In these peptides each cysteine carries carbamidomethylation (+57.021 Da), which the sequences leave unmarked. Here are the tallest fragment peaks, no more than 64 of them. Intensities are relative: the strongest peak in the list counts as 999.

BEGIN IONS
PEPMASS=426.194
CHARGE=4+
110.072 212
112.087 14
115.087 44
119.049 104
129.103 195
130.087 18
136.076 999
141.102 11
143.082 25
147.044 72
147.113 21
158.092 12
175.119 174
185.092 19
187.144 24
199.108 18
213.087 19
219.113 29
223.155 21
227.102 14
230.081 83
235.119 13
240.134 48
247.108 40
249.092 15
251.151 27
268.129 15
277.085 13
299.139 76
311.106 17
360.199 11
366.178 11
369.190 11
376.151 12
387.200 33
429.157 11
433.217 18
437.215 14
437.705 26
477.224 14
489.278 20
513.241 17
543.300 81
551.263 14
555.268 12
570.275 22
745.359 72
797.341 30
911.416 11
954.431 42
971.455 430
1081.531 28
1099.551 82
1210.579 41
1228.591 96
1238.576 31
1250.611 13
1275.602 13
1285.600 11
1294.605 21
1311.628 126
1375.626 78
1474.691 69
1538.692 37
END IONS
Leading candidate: YYM[Oxidation]EKPESDRPDR
Certainty: high
Could also be: none
PTMs: oxidation on M3; Formula: C72H108N20O26S; Calculated mass: 1700.7464 Da; Share of listed intensity explained: 67%; Cleavages seen: 10 of 12; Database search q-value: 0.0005; Precursor neutral mass: 1700.747 Da; Stretches of unproven order: S8-D9, P11-D12
Peak annotations: 112.087 is imm. R-NH3; 136.076 is imm. Y; 158.092 is y1-NH3; 175.119 is y1; 185.092 is int(PD-CO); 199.108 is int(PE-CO); 213.087 is int(PD); 227.102 is int(PE); 249.092 is int(M[Oxidation]E-CO); 277.085 is int(M[Oxidation]E); 299.139 is a2; 311.106 is int(YM[Oxidation]); 369.190 is y3-H2O; 387.200 is y3; 437.705 is y7(2+); 477.224 is y8-H2O(2+); 543.300 is y4; 745.359 is y6; 954.431 is y8-NH3; 971.455 is y8; 1081.531 is y9-H2O; 1099.551 is y9; 1210.579 is y10-H2O; 1228.591 is y10; 1311.628 is y11-CH4SO; 1375.626 is y11; 1474.691 is y12-CH4SO; 1538.692 is y12

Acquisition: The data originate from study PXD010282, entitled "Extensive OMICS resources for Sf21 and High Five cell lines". Species in the dataset: Spodoptera frugiperda and Trichoplusia ni. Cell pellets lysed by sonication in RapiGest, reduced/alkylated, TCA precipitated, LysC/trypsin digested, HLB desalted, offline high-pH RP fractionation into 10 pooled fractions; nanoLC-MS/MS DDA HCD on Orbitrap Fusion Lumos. Proteins were digested with trypsin. Fragments with a clear isotope pattern were recalculated as singly charged ions.